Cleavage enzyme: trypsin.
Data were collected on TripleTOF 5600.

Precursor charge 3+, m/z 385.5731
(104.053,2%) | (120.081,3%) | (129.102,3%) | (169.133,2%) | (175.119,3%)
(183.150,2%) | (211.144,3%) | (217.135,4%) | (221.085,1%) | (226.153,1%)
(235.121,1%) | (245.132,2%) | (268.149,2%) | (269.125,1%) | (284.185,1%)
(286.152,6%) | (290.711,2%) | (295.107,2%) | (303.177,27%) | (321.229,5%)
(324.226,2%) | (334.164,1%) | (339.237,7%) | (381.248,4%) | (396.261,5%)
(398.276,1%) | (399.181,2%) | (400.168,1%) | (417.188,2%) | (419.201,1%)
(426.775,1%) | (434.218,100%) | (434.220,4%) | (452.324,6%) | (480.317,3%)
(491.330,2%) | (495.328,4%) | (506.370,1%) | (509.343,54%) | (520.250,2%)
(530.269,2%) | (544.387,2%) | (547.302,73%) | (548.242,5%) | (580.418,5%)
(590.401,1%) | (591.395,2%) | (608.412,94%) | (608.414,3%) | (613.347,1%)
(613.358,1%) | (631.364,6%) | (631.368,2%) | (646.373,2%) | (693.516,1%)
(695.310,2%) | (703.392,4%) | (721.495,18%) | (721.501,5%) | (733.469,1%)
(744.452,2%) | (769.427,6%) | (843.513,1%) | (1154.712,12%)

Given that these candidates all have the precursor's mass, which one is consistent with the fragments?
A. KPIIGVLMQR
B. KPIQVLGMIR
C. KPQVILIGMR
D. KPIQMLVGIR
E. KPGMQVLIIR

Answer: A
Matched b and y ions per candidate: 13 for A, 3 for B, 2 for C, 3 for D and 2 for E.

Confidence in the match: 99%
Annotation:
imm. M	104.05
y1	175.12
int PI-CO	183.15
int PI	211.14
int LM-CO	217.14
b2	226.15
int LM	245.13
y2-NH3	286.15
y2	303.18
b3-H2O	321.23
int PII	324.23
b3	339.24
int PIIG	381.25
y3-NH3	417.19
b8++	426.78
y3	434.22
b4	452.32
int PIIGV	480.32
b5-H2O	491.33
b5	509.34
y4-NH3	530.27
y4	547.30
a6	580.42
b6-H2O	590.40
b6-NH3	591.40
b6	608.41
y5	646.37
y6	703.39
b7	721.50
parent	1154.71